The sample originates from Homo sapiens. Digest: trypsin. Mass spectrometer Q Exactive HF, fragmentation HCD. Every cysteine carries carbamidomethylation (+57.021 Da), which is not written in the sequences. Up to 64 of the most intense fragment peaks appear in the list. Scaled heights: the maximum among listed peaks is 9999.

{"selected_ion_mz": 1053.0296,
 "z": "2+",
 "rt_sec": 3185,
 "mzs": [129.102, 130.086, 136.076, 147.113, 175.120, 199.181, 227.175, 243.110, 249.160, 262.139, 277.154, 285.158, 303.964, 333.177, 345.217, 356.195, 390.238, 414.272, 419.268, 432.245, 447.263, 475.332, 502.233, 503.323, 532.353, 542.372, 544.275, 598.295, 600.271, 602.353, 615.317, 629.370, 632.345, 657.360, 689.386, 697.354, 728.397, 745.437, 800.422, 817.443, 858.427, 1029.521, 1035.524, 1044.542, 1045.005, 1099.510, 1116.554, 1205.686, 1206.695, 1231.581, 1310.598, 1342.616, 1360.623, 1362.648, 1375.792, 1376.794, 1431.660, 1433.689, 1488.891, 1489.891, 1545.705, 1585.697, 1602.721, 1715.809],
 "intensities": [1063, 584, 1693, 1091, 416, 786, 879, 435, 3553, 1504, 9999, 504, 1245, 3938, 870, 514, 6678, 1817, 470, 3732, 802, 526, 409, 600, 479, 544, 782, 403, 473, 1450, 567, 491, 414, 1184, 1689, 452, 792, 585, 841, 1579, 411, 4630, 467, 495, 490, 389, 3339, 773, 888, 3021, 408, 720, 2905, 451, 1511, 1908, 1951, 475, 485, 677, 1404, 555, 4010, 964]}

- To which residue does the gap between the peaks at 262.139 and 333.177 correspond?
  The two peaks differ by 71.038; this matches alanine (A), residue mass 71.037.

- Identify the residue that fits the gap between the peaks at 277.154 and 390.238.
  The residue matching the gap of 113.084 is leucine or isoleucine (L/I), residue mass 113.084.

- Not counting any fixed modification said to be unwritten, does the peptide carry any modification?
  Negative.

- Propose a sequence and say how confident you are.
  YLLLGNAEDSPDQSGIVADK (confidence 0.99)

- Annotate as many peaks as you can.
  129.102 is y1-H2O | 130.086 is y1-NH3 | 136.076 is imm(Y) | 147.113 is y1 | 199.181 is internal-LL-CO | 227.175 is internal-LL | 243.110 is internal-GNA | 249.160 is a2 | 262.139 is y2 | 277.154 is b2 | 285.158 is internal-LGN | 333.177 is y3 | 356.195 is internal-LGNA | 390.238 is b3 | 432.245 is y4 | 503.323 is b4 | 602.353 is y6 | 657.360 is b6-NH3 | 689.386 is y7 | 728.397 is b7-NH3 | 800.422 is y8-NH3 | 817.443 is y8 | 1029.521 is y10 | 1116.554 is y11 | 1231.581 is y12 | 1342.616 is y13-H2O | 1360.623 is y13 | 1431.660 is y14 | 1545.705 is y15 | 1585.697 is y16-NH3 | 1602.721 is y16 | 1715.809 is y17

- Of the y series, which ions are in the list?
  y1, y2, y3, y4, y6, y7, y8, y10, y11, y12, y13, y14, y15, y16 and y17.

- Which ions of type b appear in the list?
  b2, b3 and b4.

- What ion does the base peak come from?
  Ion b2 is the peak at m/z 277.154: the first 2 residues (YL), charge 1+.

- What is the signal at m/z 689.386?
  Ion y7 is the peak at m/z 689.386: the last 7 residues (SGIVADK), charge 1+.